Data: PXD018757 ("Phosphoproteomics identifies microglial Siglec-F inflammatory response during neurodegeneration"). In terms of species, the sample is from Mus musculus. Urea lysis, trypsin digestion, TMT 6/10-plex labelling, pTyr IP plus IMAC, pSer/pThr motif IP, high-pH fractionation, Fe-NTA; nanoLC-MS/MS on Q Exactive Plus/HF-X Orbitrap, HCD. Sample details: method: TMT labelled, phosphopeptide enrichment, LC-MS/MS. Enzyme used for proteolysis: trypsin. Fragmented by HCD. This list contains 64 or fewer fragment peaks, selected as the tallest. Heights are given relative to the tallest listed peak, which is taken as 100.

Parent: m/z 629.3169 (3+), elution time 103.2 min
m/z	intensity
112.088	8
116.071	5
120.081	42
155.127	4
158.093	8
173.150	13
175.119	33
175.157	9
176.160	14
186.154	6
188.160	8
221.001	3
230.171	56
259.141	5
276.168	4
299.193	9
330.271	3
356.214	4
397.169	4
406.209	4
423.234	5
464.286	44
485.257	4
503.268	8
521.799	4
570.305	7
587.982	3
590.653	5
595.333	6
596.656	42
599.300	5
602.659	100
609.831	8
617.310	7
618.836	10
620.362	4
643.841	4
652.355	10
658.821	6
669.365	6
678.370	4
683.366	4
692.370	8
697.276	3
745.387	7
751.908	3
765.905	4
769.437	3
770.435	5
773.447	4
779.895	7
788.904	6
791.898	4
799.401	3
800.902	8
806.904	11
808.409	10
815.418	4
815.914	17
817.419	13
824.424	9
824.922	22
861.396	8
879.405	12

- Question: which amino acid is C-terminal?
  The residue is arginine (R).

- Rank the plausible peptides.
  [TMT6plex]-S[Phospho]GENFDK[TMT6plex]FFTR
Confidence: 0.99
Lower-ranked matches: none in contention

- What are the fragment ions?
  - 112.088: Imm-R-NH3
- 120.081: Imm-F
- 158.093: y1-NH3
- 175.119: y1
- 230.171: cleaved tag
- 259.141: y2-NH3
- 276.168: y2
- 356.214: b2-H3PO4
- 397.169: b1
- 406.209: y3-NH3
- 423.234: y3
- 464.286: y5^2
- 485.257: b3-H3PO4
- 521.799: y6^2
- 570.305: y4
- 595.333: y7^2
- 596.656: precursor-H3PO4^3
- 599.300: b4-H3PO4
- 609.831: b7-H3PO4^2
- 620.362: internal FDK[TMT6plex]
- 643.841: y8-NH3^2
- 652.355: y8^2
- 658.821: b7^2
- 683.366: b8-H3PO4^2
- 697.276: b4
- 745.387: y10^2
- 861.396: b6-H3PO4

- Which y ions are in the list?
  y1, y2, y3, y4, y5, y6, y7, y8 and y10.

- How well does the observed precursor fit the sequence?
  Error +5.9 ppm vs. calculated m/z 629.3132.

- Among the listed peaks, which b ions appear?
  b1, b4 and b7.

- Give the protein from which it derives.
  Protein kinase C gamma type (Prkcg, P63318), residues 639 to 649.